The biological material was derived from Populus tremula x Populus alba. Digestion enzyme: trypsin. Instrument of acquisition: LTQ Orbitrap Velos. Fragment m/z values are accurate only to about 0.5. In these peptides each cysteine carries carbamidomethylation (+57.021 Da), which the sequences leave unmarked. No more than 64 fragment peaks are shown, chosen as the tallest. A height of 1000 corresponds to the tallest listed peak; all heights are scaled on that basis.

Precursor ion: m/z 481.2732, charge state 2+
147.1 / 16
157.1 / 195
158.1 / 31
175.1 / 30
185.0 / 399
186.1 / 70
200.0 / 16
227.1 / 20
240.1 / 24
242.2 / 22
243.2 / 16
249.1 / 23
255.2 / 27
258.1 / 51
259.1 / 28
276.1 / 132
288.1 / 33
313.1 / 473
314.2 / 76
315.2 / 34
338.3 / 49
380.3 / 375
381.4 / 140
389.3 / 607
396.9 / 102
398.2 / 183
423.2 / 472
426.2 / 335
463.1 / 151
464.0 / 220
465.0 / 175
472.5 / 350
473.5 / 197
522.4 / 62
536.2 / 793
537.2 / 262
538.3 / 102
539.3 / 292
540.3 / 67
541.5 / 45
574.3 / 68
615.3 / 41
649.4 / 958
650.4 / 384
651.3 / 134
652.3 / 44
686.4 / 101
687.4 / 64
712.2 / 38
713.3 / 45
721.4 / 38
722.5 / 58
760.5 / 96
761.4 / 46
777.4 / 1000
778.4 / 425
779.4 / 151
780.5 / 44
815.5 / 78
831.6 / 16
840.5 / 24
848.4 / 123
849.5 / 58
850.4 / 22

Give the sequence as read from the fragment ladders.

In neutral form, the 2+ precursor at m/z 481.2732 has a mass of 960.532 Da.

y series (read from the C-terminus; start 19.018, water plus a proton):
y1 147.1: +128.1 = K/Q
y2 276.1: +129.0 = E
y3 423.2: +147.1 = maybe F, or M(+15.99)
y4 536.2: +113.0 = L/I
y5 649.4: +113.2 = L/I
y6 777.4: +128.0 = K/Q
y7 848.4: +71.0 = A
How far from the last y ion to MH+? 113.1 = L/I

Beginning at a proton (1.007), read the b ions from the N-terminus:
b2 185.0: +184.0 = possibly A + L/I, or P + S (order not shown)
b3 313.1: +128.1 = K/Q
b4 426.2: +113.1 = L/I
b5 539.3: +113.1 = L/I
b6 686.4: +147.1 = maybe F, or M(+15.99)
b7 815.5: +129.1 = E
The last b ion falls 128.0 short of MH+ minus water, which corresponds to K/Q

Result: LA(K/Q)LL[147.1 Da]E(K/Q), incomplete where a mass is shown. Mass does not tell L from I, so L stands for either.

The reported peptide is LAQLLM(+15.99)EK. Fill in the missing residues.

147.1 Da is M(+15.99), whose residues add up to 147.035.
Peptide mass: 960.531 Da (calculated).

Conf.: very strong
Ions assigned:
m/z 147.1: y1
m/z 157.1: a2
m/z 185.0: b2
m/z 258.1: y2-H2O
m/z 276.1: y2
m/z 313.1: b3
m/z 389.3: y6²⁺
m/z 423.2: y3
m/z 426.2: b4
m/z 472.5: prec-H2O²⁺
m/z 522.4: b5-NH3
m/z 536.2: y4
m/z 537.2: y4 iso1
m/z 539.3: b5
m/z 540.3: b5 iso1
m/z 649.4: y5
m/z 650.4: y5 iso1
m/z 686.4: b6
m/z 777.4: y6
m/z 778.4: y6 iso1
m/z 815.5: b7
m/z 848.4: y7
m/z 849.5: y7 iso1